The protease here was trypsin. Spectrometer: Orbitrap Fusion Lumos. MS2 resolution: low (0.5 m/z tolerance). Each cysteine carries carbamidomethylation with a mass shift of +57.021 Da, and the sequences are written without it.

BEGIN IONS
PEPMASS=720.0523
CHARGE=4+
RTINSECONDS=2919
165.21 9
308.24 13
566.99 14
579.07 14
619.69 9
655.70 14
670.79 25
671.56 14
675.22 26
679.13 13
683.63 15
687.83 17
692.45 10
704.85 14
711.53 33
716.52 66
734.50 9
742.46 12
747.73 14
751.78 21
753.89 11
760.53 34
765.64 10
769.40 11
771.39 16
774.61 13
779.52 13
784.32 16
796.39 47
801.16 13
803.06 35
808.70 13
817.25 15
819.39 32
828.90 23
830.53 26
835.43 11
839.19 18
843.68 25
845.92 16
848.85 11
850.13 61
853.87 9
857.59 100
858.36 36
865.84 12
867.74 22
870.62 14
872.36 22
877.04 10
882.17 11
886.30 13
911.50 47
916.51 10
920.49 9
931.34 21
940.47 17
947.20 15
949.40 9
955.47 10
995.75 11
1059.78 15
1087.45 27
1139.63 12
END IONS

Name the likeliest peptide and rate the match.
- FCYECGAKYPVESAKFCCECGVR (firm)

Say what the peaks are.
{"308.24": "b2", "751.78": "y12++", "796.39": "b13++", "803.06": "y20+++", "817.25": "b6", "850.13": "y14++", "857.59": "y21+++", "940.47": "y7", "995.75": "y16++", "1059.78": "y18++", "1087.45": "y8", "1139.63": "y19++"}

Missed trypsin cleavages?
After K8 and K15; 2 in total.

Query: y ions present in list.
y7, y8, y12, y14, y16, y18, y19, y20 and y21.